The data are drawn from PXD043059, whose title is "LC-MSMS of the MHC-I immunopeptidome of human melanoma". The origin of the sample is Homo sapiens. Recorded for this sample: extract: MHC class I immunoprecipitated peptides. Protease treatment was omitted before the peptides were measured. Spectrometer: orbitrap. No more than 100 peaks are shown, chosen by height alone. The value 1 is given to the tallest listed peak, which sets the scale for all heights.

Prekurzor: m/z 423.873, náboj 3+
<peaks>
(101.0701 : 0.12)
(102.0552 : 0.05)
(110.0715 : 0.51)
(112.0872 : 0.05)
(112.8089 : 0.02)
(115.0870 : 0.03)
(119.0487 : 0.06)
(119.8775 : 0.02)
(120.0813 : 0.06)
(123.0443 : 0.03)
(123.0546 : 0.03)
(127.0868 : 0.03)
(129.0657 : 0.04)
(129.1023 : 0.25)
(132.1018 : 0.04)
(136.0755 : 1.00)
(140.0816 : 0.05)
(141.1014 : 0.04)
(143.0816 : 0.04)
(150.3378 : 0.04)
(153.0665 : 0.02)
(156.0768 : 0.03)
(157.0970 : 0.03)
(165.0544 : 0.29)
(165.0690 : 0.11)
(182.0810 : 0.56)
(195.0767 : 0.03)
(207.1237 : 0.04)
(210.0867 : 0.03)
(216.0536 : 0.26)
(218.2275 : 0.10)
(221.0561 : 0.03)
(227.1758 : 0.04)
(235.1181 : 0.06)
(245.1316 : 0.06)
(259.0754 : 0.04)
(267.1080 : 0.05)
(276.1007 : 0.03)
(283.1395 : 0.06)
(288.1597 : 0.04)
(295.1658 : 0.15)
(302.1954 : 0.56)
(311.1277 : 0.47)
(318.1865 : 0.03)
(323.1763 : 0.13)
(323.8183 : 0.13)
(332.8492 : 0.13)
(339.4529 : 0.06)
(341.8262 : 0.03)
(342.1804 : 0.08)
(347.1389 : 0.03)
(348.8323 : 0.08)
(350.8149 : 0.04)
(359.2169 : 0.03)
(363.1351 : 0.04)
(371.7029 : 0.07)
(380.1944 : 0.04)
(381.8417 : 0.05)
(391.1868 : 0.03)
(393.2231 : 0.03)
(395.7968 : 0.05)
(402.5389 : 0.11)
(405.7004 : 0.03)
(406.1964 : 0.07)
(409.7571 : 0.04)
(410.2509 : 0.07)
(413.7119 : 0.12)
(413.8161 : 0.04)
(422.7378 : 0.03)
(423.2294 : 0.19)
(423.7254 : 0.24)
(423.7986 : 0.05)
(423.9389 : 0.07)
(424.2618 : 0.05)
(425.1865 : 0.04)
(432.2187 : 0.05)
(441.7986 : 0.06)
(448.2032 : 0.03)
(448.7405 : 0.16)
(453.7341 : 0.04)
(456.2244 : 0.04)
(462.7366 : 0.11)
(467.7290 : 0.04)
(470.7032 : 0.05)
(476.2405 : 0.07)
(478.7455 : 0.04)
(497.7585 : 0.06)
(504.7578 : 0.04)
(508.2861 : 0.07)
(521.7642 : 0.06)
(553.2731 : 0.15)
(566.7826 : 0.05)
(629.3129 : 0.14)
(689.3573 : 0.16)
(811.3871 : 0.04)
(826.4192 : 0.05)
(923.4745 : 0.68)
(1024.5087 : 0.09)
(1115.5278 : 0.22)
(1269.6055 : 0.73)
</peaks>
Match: M[Oxidation]QAPHKEHLY
ID confidence: 99%
Close rivals: none close
Modifications: oxidation on M1 | Molecular formula: C56H84N16O16S | Matched intensity: 45% | Cleavages seen: 7 of 9 | Protein: Ras-related protein Rab-38 (RAB38, P57729) | Taxon: Homo sapiens | Precursor neutral mass: 1268.597 Da | Order taken from the database: M1-Q2, K6-E7
Peak labels:
imm Y 136.0755
precursor 1269.6055
y7 923.4745
y1 182.0810
imm H 110.0715
y5 689.3573
y9-NH3++ 553.2731
y2 295.1658
PHKEH internal 629.3129
y6++ 413.7119
imm Q 101.0701
precursor-CH4SO+++ 402.5389
KEHL internal 508.2861
b3-CH4SO 283.1395
y8++ 497.7585
imm E 102.0552
y6 826.4192
y3 432.2187
b2-NH3 259.0754
y7-NH3++ 453.7341
b4-CH4SO 380.1944
b2 276.1007
b3 347.1389